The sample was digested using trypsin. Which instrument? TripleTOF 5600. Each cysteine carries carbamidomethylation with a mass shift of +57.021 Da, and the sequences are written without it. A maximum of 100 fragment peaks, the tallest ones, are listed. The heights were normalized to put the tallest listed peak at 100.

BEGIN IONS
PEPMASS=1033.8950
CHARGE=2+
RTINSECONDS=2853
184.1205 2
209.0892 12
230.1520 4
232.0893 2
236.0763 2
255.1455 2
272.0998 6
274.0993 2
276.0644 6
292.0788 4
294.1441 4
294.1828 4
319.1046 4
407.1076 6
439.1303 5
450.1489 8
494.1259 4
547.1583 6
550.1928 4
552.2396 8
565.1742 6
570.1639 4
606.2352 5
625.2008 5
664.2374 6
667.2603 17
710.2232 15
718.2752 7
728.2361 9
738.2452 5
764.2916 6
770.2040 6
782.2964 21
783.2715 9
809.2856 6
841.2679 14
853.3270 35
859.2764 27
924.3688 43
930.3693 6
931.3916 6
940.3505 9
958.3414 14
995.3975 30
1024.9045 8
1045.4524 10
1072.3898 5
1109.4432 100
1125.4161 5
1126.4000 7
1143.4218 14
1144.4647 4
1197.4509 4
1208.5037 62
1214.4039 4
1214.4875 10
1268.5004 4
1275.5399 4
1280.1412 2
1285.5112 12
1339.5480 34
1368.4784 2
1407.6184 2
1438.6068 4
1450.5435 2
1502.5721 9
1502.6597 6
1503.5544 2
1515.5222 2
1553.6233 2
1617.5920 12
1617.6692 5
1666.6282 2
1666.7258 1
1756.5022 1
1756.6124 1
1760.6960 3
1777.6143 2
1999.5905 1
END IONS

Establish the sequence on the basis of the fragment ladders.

From precursor m/z 1033.8950 and charge 2+, the neutral mass comes to 2065.775 Da.

The y ions, taken from the C-terminus, build up from water plus a proton (19.018):
y2 294.1441: +275.1263 = possibly F + Q, or K + M(+15.99) (order not shown)
y4 552.2396: +258.0955 = maybe E + E
y5 667.2603: +115.0207 = D
y6 782.2964: +115.0361 = D
y7 853.3270: +71.0306 = A
y8 924.3688: +71.0418 = A
y9 995.3975: +71.0287 = A
y10 1109.4432: +114.0457 = N
y11 1208.5037: +99.0605 = V
y12 1339.5480: +131.0443 = M
Beyond the last y ion, up to the whole peptide (MH+): 727.23 = an unassigned stretch

b series | from N-terminus | start H+ (1.007):
b(n) 450.1489: +449.1416 = an unassigned stretch
b(n) 565.1742: +115.0253 = D
b(n) 728.2361: +163.0619 = Y
b(n) 859.2764: +131.0403 = M
b(n) 958.3414: +99.0650 = V
b(n) 1072.3898: +114.0484 = N
b(n) 1143.4218: +71.0320 = A
b(n) 1285.5112: +142.0894 = maybe A + A

Sequence with mass gaps: (449.1416 Da)DYMVNAAADD(258.0955 Da)(275.1263 Da).

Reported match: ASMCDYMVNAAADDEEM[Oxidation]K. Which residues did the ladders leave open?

- ASMC[Carbamidomethyl]: calculated 449.140, observed 449.1416
- EE: calculated 258.085, observed 258.0955
- M[Oxidation]K: calculated 275.130, observed 275.1263
The peptide's calculated mass is 2065.774 Da.

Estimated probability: 0.99
Peaks accounted for:
| m/z | ion |
|---|---|
| 230.15 | y2-CH4SO |
| 276.06 | internal CD |
| 292.08 | internal MC |
| 294.14 | y2 |
| 407.11 | internal MCD |
| 439.13 | internal CDY |
| 450.15 | b4 |
| 547.16 | b5-H2O |
| 552.24 | y4 |
| 565.17 | b5 |
| 667.26 | y5 |
| 710.22 | b6-H2O |
| 728.24 | b6 |
| 764.29 | y6-H2O |
| 782.30 | y6 |
| 841.27 | b7-H2O |
| 853.33 | y7 |
| 859.28 | b7 |
| 924.37 | y8 |
| 940.35 | b8-H2O |
| 958.34 | b8 |
| 995.40 | y9 |
| 1024.90 | p-H2O(2+) |
| 1072.39 | b9 |
| 1109.44 | y10 |
| 1125.42 | b10-H2O |
| 1126.40 | b10-NH3 |
| 1143.42 | b10 |
| 1197.45 | b11-NH3 |
| 1208.50 | y11 |
| 1214.49 | b11 |
| 1285.51 | b12 |
| 1339.55 | y12 |
| 1438.61 | y13-CH4SO |
| 1617.67 | y14 |
| 1756.61 | b16-NH3 |